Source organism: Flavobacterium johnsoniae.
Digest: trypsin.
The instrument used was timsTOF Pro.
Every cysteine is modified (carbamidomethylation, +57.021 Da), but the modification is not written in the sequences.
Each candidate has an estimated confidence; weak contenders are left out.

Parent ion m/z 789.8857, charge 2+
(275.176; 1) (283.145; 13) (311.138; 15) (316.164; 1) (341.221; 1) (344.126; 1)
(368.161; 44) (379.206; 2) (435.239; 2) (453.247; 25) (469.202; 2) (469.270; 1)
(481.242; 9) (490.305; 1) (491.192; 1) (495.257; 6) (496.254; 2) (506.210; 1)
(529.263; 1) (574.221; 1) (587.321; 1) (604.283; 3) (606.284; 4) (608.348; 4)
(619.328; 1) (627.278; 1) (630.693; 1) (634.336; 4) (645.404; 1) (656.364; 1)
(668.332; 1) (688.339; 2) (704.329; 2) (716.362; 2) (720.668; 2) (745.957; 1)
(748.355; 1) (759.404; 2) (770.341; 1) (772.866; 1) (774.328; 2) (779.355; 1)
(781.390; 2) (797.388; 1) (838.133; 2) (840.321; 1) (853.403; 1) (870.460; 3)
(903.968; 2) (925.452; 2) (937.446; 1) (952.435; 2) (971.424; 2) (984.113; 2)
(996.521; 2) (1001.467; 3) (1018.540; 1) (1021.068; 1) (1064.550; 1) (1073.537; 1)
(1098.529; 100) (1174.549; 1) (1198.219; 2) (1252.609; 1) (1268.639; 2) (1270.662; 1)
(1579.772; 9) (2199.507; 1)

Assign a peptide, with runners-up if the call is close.
1. FYGIPMDFIGYQK	99%

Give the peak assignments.
275.176 = y2, 495.257 = y4, 608.348 = y5, 1001.467 = y8, 1098.529 = y9, 1268.639 = y11, 716.362 = y12^2+, 311.138 = b2, 368.161 = b3, 481.242 = b4, 971.424 = b8, 853.403 = y7-17, 283.145 = a2, 453.247 = a4, 344.126 = int PMD, 604.283 = int PMDFI

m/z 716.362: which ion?
That's y12^2+ at m/z 716.362, in other words the last 12 residues (YGIPMDFIGYQK), charge 2+.

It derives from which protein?
Coenzyme F390 synthetase-like protein (Fjoh_1040, A5FL48), residues 144 to 156.

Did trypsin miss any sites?
No.

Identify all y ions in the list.
y2, y4, y5, y8, y9, y11 and y12.